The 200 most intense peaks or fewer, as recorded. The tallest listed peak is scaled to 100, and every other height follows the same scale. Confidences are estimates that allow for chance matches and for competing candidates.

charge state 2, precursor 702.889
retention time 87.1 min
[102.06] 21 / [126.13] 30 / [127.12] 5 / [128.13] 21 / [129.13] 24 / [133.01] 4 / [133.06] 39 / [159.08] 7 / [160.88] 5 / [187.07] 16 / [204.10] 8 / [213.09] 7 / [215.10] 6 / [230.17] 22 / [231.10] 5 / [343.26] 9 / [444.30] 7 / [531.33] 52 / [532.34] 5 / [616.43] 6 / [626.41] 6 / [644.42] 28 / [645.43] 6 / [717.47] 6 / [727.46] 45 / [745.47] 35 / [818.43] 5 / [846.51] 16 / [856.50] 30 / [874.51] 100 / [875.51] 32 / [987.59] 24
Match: [+229.1629]-ITSITELVDAN (confidence 0.99)
Mods: a TMT 6/10/11-plex tag on the N-terminus | Calculated mass: 1403.7711 Da | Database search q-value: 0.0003 | Precursor neutral mass: 1403.763 Da | Cleavage: one end was not made by the enzyme | Residues whose order the peaks leave open: V8-D9
Interpreted peaks:
874.51	b6
531.33	b3
727.46	b5-H2O
133.06	y1
745.47	b5
875.51	b6 13C
126.13	reporter
856.50	b6-H2O
644.42	b4
129.13	reporter
987.59	b7
230.17	cleaved tag
128.13	reporter
102.06	Imm-E
187.07	y2-NH3
846.51	a6
343.26	b1
204.10	y2
444.30	b2
213.09	int TE-H2O
626.41	b4-H2O
215.10	int VD
717.47	a5
616.43	a4
645.43	b4 13C
532.34	b3 13C
127.12	reporter
231.10	int TE

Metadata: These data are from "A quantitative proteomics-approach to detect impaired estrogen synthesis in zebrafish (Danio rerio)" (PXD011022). The analysed material came from Danio rerio. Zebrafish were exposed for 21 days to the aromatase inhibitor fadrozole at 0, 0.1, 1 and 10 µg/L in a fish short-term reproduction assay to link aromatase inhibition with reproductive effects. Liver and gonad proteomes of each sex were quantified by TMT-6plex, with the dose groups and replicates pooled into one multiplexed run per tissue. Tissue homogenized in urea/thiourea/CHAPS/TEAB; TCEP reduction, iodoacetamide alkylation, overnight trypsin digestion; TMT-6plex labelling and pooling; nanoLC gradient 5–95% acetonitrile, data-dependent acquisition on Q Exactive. Conditions of this sample: material: liver; time: 21 days exposure. The enzyme used for digestion was trypsin. The peptides were measured on Q Exactive.